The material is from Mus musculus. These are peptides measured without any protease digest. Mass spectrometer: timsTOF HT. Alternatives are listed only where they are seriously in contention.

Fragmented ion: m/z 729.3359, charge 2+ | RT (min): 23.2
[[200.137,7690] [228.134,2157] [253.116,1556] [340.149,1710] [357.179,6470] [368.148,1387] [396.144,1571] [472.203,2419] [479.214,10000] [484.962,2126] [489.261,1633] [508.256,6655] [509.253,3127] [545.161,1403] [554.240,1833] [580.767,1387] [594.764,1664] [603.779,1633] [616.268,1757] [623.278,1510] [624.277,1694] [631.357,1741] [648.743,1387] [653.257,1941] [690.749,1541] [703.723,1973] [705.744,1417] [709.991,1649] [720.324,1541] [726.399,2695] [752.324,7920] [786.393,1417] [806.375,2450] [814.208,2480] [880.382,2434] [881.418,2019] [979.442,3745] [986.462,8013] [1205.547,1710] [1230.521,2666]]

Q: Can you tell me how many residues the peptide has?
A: A total of 13 residues.

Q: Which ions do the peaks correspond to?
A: 200.137 = a2 | 228.134 = b2 | 253.116 = y2 | 340.149 = b3-NH3 | 357.179 = b3 | 472.203 = b4 | 479.214 = y4 | 594.764 = b11-NH3++ | 720.324 = precursor-H2O++ | 880.382 = b8 | 979.442 = b9 | 986.462 = y9 | 1205.547 = b11 | 1230.521 = y11

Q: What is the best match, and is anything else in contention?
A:
1. NIEDPSSHVPEFS | almost certain

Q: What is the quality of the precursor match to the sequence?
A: The theoretical m/z is 729.3308, which gives an error of +7.0 ppm.